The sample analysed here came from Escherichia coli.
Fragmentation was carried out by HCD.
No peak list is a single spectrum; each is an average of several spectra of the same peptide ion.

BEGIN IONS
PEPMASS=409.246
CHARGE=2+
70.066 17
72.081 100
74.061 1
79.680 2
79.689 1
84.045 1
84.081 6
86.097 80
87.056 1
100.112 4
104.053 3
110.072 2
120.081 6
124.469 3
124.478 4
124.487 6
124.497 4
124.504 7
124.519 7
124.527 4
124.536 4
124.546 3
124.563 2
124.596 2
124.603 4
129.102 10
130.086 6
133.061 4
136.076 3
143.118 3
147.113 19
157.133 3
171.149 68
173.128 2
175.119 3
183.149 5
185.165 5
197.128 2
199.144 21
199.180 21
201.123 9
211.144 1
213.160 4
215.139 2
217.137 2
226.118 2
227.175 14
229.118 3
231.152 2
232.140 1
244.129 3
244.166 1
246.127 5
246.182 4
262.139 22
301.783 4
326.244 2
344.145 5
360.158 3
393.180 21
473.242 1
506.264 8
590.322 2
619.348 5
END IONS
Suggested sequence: VVILMDK (prob. 0.99)
Modified residues: none
Calculated mass: 816.4779 Da
Source protein: Putative transposon gamma-delta 80.3 kDa protein (tnpX, Q00042)
Organism: Escherichia coli
Labelled peaks:
72.08: V immonium
86.10: L/I immonium
171.15: a2
262.14: y2
199.14: b2
393.18: y3
199.18: internal-IL-CO
147.11: y1
227.18: internal-IL
129.10: y1-H2O
506.26: y4
84.08: K-NH3 immonium
130.09: y1-NH3
619.35: y5
185.17: internal-VI-CO
213.16: internal-VI
104.05: M immonium
360.16: internal-LMD
244.13: y2-H2O
326.24: internal-VIL
473.24: internal-ILMD